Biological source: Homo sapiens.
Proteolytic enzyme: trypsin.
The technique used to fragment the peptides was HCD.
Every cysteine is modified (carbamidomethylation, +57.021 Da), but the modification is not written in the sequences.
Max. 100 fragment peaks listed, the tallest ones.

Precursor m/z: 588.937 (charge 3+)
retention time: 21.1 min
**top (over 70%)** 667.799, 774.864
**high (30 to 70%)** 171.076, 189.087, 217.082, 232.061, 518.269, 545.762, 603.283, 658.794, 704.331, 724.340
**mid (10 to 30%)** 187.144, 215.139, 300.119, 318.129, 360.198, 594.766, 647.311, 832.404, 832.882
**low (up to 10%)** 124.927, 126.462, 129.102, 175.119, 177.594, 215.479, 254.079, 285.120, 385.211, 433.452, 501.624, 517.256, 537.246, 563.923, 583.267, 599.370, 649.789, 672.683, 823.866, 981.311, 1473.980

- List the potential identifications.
  TDTLEN[+0.9840]GSNKGESAANR (confident)

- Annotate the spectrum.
  - 175.119: y1
- 187.144: internal TL-CO
- 189.087: a2
- 215.139: internal TL
- 217.082: b2
- 300.119: b3-H2O
- 318.129: b3
- 360.198: y3
- 517.256: y10++
- 518.269: y5
- 537.246: y11-NH3++
- 545.762: y11++
- 583.267: parent-NH3+++
- 594.766: y12-NH3++
- 603.283: y12++
- 647.311: y6
- 658.794: b13-H2O++
- 667.799: b13++
- 704.331: y7
- 724.340: y14++
- 774.864: y15++
- 823.866: y16-NH3++

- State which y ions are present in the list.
  y1, y3, y5, y6, y7, y10, y11, y12, y14 and y15.